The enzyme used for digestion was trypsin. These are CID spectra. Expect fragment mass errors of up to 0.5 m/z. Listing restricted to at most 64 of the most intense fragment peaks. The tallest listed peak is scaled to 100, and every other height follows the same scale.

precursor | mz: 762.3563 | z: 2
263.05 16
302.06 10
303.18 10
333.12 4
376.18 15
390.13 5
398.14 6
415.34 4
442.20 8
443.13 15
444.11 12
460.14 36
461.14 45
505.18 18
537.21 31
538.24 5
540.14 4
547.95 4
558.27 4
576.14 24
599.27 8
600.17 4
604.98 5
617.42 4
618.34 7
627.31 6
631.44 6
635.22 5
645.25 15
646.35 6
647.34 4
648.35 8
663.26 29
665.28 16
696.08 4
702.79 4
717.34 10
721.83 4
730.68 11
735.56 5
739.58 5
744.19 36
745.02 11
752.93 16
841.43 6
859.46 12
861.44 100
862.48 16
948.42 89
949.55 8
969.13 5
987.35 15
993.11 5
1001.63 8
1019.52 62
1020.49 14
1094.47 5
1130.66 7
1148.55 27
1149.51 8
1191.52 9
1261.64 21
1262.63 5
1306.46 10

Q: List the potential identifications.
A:
1. DM[+15.9949]LEASPVQGFDAK: 99%

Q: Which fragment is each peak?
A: [(263.05, "b(2)"), (333.12, "y(3)"), (376.18, "b(3)"), (505.18, "b(4)"), (537.21, "y(5)"), (538.24, "y(5) iso1"), (558.27, "b(5)-18"), (576.14, "b(5)"), (631.44, "y(12)(2+)"), (635.22, "a(6)"), (645.25, "b(6)-18"), (646.35, "b(6)-18 iso1"), (648.35, "y(6)-17"), (663.26, "b(6)"), (665.28, "y(6)"), (841.43, "b(8)-18"), (859.46, "b(8)"), (861.44, "y(8)"), (862.48, "y(8) iso1"), (948.42, "y(9)"), (949.55, "y(9) iso1"), (987.35, "b(9)"), (1001.63, "y(10)-18"), (1019.52, "y(10)"), (1020.49, "y(10) iso1"), (1130.66, "y(11)-18"), (1148.55, "y(11)"), (1149.51, "y(11) iso1"), (1191.52, "b(11)"), (1261.64, "y(12)"), (1262.63, "y(12) iso1"), (1306.46, "b(12)")]